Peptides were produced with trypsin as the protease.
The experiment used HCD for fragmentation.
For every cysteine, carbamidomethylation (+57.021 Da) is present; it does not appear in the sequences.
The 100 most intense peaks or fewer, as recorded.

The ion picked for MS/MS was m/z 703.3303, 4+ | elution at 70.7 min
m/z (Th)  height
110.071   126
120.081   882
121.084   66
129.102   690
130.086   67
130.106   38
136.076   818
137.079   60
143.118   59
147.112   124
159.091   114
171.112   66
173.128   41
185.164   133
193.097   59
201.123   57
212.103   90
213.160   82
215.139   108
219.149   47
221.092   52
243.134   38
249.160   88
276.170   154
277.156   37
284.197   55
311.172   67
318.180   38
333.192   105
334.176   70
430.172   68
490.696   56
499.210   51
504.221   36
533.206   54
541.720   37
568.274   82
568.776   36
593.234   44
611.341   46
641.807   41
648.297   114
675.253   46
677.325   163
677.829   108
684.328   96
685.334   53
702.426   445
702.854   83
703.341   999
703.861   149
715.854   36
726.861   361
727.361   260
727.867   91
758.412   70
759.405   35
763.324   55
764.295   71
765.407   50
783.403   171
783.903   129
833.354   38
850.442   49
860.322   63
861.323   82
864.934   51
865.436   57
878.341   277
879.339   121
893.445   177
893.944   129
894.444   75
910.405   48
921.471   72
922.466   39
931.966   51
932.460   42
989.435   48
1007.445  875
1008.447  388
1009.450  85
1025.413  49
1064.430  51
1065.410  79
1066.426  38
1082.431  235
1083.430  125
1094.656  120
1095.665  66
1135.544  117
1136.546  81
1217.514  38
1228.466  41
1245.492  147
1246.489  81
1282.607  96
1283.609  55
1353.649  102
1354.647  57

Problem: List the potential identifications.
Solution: EYHYGNNFGYIVAFKPFDGEEWK [confident, 99%]

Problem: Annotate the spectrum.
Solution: 147.112 is y1, 333.192 is y2, 648.297 is y5, 763.324 is y6, 1007.445 is y8, 504.221 is y8^2+, 1135.544 is y9, 568.274 is y9^2+, 1282.607 is y10, 641.807 is y10^2+, 1353.649 is y11, 677.325 is y11^2+, 726.861 is y12^2+, 783.403 is y13^2+, 864.934 is y14^2+, 893.445 is y15^2+, 430.172 is b3, 593.234 is b4, 764.295 is b6, 878.341 is b7, 1025.413 is b8, 1082.431 is b9, 541.720 is b9^2+, 1245.492 is b10, 129.102 is y1-18, 130.086 is y1-17, 989.435 is y8-18, 1064.430 is b9-18, 1065.410 is b9-17, 533.206 is b9-17^2+, 1228.466 is b10-17, 143.118 is internal VA-28, 171.112 is internal VA, 185.164 is internal IV-28, 193.097 is internal YG-28, 213.160 is internal IV, 221.092 is internal YG, 249.160 is internal YI-28, 276.170 is internal FK, 277.156 is internal YI, 284.197 is internal IVA, 318.180 is internal VAF, 334.176 is internal GYI, 110.071 is Imm-H, 120.081 is Imm-F, 136.076 is Imm-Y, 159.091 is Imm-W, 121.084 is Imm-F 13C, 130.106 is y1-18 13C, 137.079 is Imm-Y 13C, 568.776 is y9^2+ 13C, 677.829 is y11^2+ 13C, 727.361 is y12^2+ 13C, 727.867 is y12^2+ 13C2, 783.903 is y13^2+ 13C, 865.436 is y14^2+ 13C, 879.339 is b7 13C, 893.944 is y15^2+ 13C, 894.444 is y15^2+ 13C2, 1008.447 is y8 13C, 1009.450 is y8 13C2, 1083.430 is b9 13C, 1136.546 is y9 13C, 1246.489 is b10 13C, 1283.609 is y10 13C, 1354.647 is y11 13C

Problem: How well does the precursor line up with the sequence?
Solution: Error in ppm: +3.8 (calculated m/z 703.3276).